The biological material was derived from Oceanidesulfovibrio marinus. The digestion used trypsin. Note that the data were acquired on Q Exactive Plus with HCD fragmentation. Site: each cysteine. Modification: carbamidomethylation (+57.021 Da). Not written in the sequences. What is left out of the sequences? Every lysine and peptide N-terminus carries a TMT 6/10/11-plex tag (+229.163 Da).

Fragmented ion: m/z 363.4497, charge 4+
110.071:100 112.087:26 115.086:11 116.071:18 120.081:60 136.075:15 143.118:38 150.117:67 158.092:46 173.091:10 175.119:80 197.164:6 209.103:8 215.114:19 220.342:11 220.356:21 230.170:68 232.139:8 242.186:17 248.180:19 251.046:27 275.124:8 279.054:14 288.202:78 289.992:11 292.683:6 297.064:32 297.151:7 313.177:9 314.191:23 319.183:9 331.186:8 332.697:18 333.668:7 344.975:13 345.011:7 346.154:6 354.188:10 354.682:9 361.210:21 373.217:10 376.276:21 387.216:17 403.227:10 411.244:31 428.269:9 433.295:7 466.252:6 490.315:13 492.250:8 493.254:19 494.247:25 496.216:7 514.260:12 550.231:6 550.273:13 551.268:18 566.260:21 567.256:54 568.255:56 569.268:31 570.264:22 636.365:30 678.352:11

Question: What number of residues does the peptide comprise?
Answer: Length: 10 residues.

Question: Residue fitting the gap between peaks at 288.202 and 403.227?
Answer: Delta = 115.025; match: aspartate (D) (residue mass 115.027).

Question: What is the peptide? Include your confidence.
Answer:
  PTAHHFQDIR [very strong]

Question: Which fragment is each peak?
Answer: 110.071 -> Imm-H, 112.087 -> Imm-R-NH3, 120.081 -> Imm-F, 158.092 -> y1-NH3, 175.119 -> y1, 230.170 -> intact tag, 288.202 -> y2, 387.216 -> b5 2+, 403.227 -> y3, 428.269 -> b2, 514.260 -> y4-NH3, 636.365 -> b4, 678.352 -> y5

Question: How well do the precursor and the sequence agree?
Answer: The theoretical value, m/z 363.4493, yields a relative error of +1.2 ppm.